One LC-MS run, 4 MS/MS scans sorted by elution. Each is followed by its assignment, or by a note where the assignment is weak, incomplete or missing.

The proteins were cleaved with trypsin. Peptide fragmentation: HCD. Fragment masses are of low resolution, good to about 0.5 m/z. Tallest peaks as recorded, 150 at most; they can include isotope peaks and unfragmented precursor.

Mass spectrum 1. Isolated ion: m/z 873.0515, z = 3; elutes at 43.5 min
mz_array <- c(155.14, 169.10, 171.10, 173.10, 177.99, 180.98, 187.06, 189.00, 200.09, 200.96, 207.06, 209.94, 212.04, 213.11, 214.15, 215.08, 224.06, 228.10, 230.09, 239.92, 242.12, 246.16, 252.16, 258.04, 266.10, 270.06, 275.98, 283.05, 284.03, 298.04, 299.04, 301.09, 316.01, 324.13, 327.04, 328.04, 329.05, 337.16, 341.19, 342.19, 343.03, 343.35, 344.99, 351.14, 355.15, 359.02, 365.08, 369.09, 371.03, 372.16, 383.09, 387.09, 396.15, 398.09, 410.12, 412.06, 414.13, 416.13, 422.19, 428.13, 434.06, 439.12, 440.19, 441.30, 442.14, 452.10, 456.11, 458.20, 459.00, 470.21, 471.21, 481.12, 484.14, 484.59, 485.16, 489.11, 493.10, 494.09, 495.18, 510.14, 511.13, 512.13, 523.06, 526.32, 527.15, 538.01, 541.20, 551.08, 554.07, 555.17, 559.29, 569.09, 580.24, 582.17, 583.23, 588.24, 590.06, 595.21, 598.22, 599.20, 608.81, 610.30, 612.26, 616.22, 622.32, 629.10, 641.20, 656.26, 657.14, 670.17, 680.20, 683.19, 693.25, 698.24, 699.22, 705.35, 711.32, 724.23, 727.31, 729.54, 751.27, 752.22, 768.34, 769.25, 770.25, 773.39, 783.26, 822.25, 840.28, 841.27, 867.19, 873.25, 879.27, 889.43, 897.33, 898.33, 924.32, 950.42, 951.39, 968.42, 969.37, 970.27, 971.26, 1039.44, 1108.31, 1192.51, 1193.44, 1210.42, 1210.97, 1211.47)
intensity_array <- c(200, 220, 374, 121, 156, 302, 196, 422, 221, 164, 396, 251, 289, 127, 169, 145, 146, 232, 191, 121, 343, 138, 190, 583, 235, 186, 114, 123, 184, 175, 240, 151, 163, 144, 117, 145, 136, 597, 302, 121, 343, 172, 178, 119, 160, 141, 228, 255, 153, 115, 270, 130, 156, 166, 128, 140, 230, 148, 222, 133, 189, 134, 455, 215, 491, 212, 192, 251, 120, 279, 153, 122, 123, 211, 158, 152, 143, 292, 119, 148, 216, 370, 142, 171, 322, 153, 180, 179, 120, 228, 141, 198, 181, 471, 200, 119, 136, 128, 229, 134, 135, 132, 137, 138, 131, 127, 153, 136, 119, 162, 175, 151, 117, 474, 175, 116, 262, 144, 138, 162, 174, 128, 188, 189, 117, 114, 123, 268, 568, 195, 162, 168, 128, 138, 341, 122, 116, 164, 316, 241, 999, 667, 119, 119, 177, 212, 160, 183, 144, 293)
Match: EGPVEGEAAEPGSPTAAEGEAASAASSTS (90%)
Explained intensity: 21%
Identified fragments:
b2: 187.06
y2-H2O: 189.00
y2: 207.06
b3-H2O: 266.10
b3: 284.03
b4-H2O: 365.08
b4: 383.09
y5: 452.10
b5: 512.13
y7: 610.30
b7-H2O: 680.20
b7: 698.24
b7 iso1: 699.22
b8-H2O: 751.27
b8: 769.25
b8 iso1: 770.25
b9-H2O: 822.25
b9 or b18++: 840.28
b10: 969.37
b10 iso1: 970.27
b13: 1210.42

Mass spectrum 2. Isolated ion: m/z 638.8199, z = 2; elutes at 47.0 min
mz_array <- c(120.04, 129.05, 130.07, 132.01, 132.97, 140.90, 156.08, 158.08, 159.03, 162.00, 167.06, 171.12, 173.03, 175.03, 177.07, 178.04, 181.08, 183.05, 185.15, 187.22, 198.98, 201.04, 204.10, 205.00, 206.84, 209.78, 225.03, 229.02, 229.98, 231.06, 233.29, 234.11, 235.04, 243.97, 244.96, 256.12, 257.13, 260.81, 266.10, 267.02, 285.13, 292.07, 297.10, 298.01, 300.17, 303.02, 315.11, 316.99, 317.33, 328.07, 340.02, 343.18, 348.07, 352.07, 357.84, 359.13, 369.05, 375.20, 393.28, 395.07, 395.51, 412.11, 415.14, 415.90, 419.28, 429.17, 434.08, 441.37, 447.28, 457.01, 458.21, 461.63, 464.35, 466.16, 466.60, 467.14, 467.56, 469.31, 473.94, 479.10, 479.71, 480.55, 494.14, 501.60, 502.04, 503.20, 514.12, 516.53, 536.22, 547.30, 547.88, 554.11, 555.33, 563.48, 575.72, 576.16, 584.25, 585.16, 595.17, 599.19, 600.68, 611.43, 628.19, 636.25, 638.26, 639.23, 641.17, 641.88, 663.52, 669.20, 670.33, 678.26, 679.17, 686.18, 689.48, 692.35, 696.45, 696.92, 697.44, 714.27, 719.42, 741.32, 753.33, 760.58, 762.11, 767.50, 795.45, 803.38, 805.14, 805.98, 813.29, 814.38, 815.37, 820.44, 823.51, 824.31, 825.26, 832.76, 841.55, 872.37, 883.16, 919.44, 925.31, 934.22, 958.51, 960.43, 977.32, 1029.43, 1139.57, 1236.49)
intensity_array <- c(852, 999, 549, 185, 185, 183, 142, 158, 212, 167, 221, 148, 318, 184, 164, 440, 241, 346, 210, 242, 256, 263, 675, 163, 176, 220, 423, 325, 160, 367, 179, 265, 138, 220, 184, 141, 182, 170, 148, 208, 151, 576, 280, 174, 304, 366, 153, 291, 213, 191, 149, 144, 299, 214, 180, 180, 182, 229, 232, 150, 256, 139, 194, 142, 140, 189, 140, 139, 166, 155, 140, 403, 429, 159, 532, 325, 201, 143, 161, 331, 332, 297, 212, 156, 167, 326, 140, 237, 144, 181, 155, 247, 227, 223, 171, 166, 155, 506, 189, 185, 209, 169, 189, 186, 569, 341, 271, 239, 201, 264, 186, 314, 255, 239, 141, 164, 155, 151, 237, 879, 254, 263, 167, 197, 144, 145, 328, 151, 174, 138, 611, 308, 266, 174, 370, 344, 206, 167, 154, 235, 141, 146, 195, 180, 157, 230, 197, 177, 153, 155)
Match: [Carbamidomethyl]-DFHQEVFLGK (60%); D[Carbamidomethyl]FHQEVFLGK (15%); DFH[Carbamidomethyl]QEVFLGK (10%)
Identified fragments for the first candidate:
imm(F): 120.04
y1-H2O: 129.05
b1: 173.03
y2: 204.10
a2: 292.07
y3: 317.33
a3: 429.17
y4-NH3: 447.28
y4: 464.35
y8++: 479.71
b4: 585.16
y6: 692.35
b5: 714.27
y7-NH3: 803.38
b6: 813.29
b6 iso1: 814.38
y7: 820.44
b7: 960.43

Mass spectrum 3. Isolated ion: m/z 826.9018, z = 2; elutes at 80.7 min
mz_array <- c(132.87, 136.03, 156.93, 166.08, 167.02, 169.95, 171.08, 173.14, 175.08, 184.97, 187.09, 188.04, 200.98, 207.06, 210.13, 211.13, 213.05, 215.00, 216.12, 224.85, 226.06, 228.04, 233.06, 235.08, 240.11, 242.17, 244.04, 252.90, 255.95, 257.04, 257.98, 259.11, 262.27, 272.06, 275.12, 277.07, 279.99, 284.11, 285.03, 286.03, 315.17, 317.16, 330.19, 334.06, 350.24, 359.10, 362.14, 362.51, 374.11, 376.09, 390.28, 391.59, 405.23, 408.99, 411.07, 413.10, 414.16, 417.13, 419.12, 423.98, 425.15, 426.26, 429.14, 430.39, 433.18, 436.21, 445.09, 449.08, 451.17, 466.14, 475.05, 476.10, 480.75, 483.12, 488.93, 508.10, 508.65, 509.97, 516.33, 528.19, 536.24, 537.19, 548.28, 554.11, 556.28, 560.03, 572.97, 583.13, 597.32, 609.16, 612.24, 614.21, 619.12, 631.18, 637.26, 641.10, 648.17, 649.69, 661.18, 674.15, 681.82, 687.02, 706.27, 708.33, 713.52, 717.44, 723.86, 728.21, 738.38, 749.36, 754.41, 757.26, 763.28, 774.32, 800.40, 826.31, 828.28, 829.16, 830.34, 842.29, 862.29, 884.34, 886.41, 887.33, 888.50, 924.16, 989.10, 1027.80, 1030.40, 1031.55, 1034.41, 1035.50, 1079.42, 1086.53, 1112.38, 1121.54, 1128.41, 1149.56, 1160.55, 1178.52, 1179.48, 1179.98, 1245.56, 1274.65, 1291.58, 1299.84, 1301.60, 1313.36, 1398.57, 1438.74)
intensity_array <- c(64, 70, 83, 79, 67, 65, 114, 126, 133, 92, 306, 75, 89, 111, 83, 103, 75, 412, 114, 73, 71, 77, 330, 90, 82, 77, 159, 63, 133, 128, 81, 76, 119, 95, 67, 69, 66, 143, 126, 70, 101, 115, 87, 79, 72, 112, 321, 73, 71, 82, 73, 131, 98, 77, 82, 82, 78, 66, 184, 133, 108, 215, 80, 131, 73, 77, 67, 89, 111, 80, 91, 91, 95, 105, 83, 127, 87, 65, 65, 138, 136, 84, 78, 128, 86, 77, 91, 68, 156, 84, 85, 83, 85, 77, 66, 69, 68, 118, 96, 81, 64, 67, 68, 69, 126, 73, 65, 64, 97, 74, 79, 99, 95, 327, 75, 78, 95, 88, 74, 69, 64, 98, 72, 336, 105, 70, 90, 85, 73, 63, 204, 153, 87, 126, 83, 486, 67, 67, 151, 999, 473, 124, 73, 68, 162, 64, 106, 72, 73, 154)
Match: DVFLGSFLYE[Carbamidomethyl]YSR (25%)
Identified fragments:
imm(Y): 136.03
y1: 175.08
a2: 187.09
b2: 215.00
y2: 262.27
a3: 334.06
b3: 362.14
y3: 425.15
a7: 738.38
y5-NH3: 757.26
y5: 774.32
y6: 887.33
y6 iso1: 888.50
y7: 1034.41
y7 iso1: 1035.50
y8: 1121.54
y9-H2O: 1160.55
y9: 1178.52
y9 iso1: 1179.48
y10-NH3: 1274.65
y10: 1291.58
y11: 1438.74

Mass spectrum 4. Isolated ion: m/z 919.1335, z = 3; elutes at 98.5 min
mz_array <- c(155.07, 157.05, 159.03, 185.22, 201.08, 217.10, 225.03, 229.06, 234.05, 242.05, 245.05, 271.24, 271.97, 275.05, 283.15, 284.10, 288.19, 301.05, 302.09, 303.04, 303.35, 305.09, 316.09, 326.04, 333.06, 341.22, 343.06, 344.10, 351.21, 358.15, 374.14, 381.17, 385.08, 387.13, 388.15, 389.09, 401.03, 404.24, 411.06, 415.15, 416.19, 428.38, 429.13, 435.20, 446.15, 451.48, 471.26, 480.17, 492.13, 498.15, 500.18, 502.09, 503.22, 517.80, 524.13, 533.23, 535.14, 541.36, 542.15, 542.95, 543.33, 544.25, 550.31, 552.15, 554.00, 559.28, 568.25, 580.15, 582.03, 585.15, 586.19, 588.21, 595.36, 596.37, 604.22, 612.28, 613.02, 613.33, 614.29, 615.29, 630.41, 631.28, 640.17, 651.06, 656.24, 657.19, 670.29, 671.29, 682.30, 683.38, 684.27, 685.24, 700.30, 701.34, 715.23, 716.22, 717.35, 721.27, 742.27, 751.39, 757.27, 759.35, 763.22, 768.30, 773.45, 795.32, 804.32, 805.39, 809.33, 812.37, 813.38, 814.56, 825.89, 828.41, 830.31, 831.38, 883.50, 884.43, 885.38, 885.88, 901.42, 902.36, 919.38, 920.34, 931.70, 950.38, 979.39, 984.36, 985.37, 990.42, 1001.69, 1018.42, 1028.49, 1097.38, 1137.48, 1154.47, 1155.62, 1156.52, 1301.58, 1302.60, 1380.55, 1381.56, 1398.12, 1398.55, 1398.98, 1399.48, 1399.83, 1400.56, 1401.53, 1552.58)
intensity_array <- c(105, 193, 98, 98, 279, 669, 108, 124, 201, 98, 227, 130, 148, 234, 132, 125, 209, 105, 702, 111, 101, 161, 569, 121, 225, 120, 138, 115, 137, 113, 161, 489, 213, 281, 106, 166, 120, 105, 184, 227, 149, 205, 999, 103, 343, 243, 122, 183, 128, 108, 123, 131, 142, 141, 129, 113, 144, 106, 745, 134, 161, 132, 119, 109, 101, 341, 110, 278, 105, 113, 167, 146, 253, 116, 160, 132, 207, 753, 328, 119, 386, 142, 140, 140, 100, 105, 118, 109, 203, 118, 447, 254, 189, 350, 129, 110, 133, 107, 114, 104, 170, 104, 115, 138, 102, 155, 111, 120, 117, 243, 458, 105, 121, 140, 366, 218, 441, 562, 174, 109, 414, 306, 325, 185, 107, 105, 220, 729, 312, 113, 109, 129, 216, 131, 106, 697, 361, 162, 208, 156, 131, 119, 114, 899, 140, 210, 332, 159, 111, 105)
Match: [Carbamidomethyl]-QFLLAAEAIDDIPFGITSNSDVFSK (50%)
Identified fragments:
y2-NH3: 217.10
y2: 234.05
a2: 305.09
b2: 333.06
y3: 381.17
b3-NH3: 429.13
b3: 446.15
y4: 480.17
b4: 559.28
y5: 595.36
y5 iso1: 596.37
b5-H2O: 612.28
b5: 630.41
b5 iso1: 631.28
y6: 682.30
b6-NH3: 684.27
b6-NH3 iso1: 685.24
b6: 701.34
b7-H2O: 812.37
b7 or b15++: 830.31
y8: 883.50
b8-NH3: 884.43
b8-NH3 iso1: 885.38
b8: 901.42
b8 iso1: 902.36
y9: 984.36
y9 iso1: 985.37
y19++ or b19-H2O++: 1028.49
y11-NH3: 1137.48
y11: 1154.47
y12: 1301.58
y12 iso1: 1302.60
y13: 1398.55